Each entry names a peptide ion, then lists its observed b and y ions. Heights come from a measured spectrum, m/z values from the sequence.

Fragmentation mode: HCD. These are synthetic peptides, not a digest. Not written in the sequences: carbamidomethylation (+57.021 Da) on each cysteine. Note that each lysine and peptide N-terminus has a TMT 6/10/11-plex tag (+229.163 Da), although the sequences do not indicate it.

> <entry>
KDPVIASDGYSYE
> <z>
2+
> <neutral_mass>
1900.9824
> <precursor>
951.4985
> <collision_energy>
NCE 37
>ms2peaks
(148.060 13) y1, (311.124 33) y2, (398.156 2) y3, (541.852 56) b6^2, (585.368 20) b7^2
(587.428 27) b1, (642.882 82) b8^2, (671.393 69) b9^2, (702.455 100) b2, (752.924 11) b10^2
(796.440 7) b11^2, (799.508 4) b3, (898.576 27) b4, (1011.660 16) b5, (1082.697 7) b6
(1284.756 7) b8, (1341.778 7) b9

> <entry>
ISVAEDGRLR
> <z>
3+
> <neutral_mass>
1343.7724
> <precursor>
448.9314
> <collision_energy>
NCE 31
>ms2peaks
(175.119 11) y1, (251.166 100) y4^2, (288.203 3) y2, (308.680 19) y5^2, (343.254 5) b1
(373.201 1) y6^2, (408.720 2) y7^2, (430.286 10) b2, (458.254 1) y8^2, (501.770 8) y9^2
(529.296 4) b8^2, (529.355 12) b3, (585.838 3) b9^2, (600.392 11) b4, (616.353 1) y5
(729.434 8) b5, (816.432 1) y7, (844.461 30) b6

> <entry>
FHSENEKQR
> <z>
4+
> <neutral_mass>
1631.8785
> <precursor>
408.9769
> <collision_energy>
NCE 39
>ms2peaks
(175.119 77) y1, (257.652 37) b2^2, (301.168 15) b3^2, (303.178 9) y2, (330.721 17) y3^2
(365.690 7) b4^2, (377.239 100) b1, (395.243 17) y4^2, (419.556 6) y8^3, (444.243 8) b7^3
(452.264 55) y5^2, (514.298 32) b2, (516.785 37) y6^2, (560.301 76) y7^2, (730.372 5) b4

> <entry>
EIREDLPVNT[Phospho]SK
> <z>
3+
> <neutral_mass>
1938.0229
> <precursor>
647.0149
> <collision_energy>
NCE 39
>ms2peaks
(314.703 4) b3^2, (359.213 7) b1, (376.276 16) y1, (379.224 3) b4^2, (436.737 100) b5^2
(463.308 25) y2, (472.297 4) b2, (493.279 10) b6^2, (541.806 16) b7^2, (591.340 6) b8^2
(648.361 7) b9^2, (757.441 1) b4, (872.468 10) b5, (954.486 1) y6, (985.552 4) b6
(1181.673 2) b8, (1295.716 2) b9

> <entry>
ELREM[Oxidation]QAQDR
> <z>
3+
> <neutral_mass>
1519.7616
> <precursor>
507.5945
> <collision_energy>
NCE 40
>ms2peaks
(175.119 100) y1, (290.146 10) y2, (314.703 20) b3^2, (359.213 39) b1, (379.224 14) b4^2
(418.204 17) y3, (452.742 5) b5^2, (472.297 24) b2, (489.242 39) y4, (516.771 3) b6^2
(552.289 3) b7^2, (581.785 2) y9^2, (616.319 3) b8^2, (617.300 22) y5, (673.832 2) b9^2
(757.441 2) b4

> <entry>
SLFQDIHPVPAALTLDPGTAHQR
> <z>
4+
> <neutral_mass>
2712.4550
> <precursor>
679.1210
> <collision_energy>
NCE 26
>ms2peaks
(175.119 2) y1, (303.178 3) y2, (383.701 100) y7^2, (440.236 5) y3, (441.215 10) y8^2
(497.757 3) y9^2, (511.274 5) y4, (535.795 12) b7^2, (548.281 3) y10^2, (612.321 3) y5
(632.015 2) y18^3, (633.856 17) b9^2, (669.343 10) y6, (670.357 5) y19^3, (682.382 5) b10^2
(717.901 10) b11^2, (724.386 7) y14^2, (753.419 38) b12^2, (766.395 67) y7, (809.961 33) b13^2
(820.440 13) b5, (822.447 8) y16^2, (860.485 17) b14^2, (881.422 17) y8, (917.027 3) b15^2
(933.524 7) b6, (974.541 28) b16^2, (994.506 5) y9, (1070.583 3) b7, (1095.554 3) y10
(1266.704 3) b9

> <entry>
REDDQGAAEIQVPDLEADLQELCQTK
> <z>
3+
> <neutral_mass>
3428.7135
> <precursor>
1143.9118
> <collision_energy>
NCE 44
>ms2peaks
(258.161 2) b2^2, (315.674 21) b3^2, (373.188 54) b4^2, (376.276 57) y1, (386.271 18) b1
(437.217 16) b5^2, (465.728 34) b6^2, (477.323 48) y2, (501.246 57) b7^2, (515.314 10) b2
(536.765 51) b8^2, (601.286 81) b9^2, (605.382 20) y3, (630.341 51) b3, (657.828 14) b10^2
(721.857 12) b11^2, (745.368 100) b4, (765.413 30) y4, (771.391 2) b12^2, (873.426 7) b5
(878.497 17) y5, (930.448 13) b6, (1001.485 17) b7, (1007.539 9) y6, (1072.522 17) b8
(1135.598 6) y7, (1201.565 51) b9, (1248.682 3) y8, (1314.649 10) b10, (1363.709 2) y9
(1442.707 8) b11

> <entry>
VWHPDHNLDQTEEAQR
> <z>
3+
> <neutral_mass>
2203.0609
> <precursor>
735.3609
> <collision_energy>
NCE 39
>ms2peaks
(175.119 53) y1, (303.178 6) y2, (326.692 16) b3^2, (329.239 47) b1, (374.215 31) y3
(375.218 7) b4^2, (432.732 46) b5^2, (501.261 43) b6^2, (503.257 24) y4, (515.318 76) b2
(558.283 46) b7^2, (614.825 7) b8^2, (632.300 13) y5, (652.377 100) b3, (670.813 13) y11^2
(672.338 21) b9^2, (733.348 24) y6, (736.368 9) b10^2, (776.853 9) y13^2, (845.382 12) y14^2
(861.406 47) y7, (864.457 37) b5, (976.433 47) y8, (1089.517 26) y9, (1203.560 21) y10
(1340.619 13) y11